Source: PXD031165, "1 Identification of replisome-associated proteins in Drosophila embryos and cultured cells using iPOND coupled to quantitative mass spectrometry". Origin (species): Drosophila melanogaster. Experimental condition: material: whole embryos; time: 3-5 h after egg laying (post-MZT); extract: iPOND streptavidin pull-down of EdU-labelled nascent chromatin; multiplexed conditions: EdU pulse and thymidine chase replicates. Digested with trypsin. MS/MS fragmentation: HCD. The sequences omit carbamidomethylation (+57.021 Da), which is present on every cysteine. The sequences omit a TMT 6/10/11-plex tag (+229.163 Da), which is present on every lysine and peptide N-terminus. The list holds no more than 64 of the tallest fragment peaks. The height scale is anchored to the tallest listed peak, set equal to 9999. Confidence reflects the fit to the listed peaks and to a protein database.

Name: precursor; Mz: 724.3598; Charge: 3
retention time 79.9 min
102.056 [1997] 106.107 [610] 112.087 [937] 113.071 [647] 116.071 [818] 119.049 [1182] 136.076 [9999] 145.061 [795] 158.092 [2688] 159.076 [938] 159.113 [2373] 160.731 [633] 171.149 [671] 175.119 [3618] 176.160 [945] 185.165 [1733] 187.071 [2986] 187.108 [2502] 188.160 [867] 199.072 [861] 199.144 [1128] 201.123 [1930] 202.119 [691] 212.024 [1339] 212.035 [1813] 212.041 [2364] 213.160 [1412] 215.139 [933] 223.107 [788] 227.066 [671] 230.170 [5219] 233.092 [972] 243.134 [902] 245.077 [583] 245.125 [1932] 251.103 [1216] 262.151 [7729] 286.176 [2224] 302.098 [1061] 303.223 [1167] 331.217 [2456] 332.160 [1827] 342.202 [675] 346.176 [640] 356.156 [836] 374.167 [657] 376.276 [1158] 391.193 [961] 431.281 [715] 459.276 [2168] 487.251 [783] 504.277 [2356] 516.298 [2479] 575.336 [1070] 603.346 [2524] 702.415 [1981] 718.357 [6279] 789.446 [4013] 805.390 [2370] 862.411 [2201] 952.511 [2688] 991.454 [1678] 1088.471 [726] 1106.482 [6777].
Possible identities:
1) TQGSDSGEDLYSVVLESR - 0.99
Theoretical neutral mass: 2170.0593 Da | Error: -0.8 ppm | Intensity explained: 84% | Bond coverage: 16 of 17 | Precursor neutral mass: 2170.058 Da
Explained peaks:
175.119,y(1)
262.151,y(2)
391.193,y(3)
504.277,y(4)
603.346,y(5)
702.415,y(6)
789.446,y(7)
952.511,y(8)
331.217,b(1)
459.276,b(2)
516.298,b(3)
718.357,b(5)
805.390,b(6)
862.411,b(7)
991.454,b(8)
1106.482,b(9)
158.092,y(1)-NH3
245.125,y(2)-NH3
374.167,y(3)-NH3
487.251,y(4)-NH3
1088.471,b(9)-H2O
303.223,a(1)
431.281,a(2)
145.061,int. GS
159.076,int. GE-CO
159.113,int. SV-CO
171.149,int. VV-CO
185.165,int. VL-CO
187.071,int. GE
187.108,int. SV
199.144,int. VV
213.160,int. VL
215.139,int. LE-CO
223.107,int. YS-CO
227.066,int. ED-H2O
233.092,int. YS-H2O
243.134,int. LE
245.077,int. ED
251.103,int. YS
286.176,int. SVV
302.098,int. GED
342.202,int. VLE
102.056,immonium E
112.087,immonium R-NH3
136.076,immonium Y
230.170,whole tag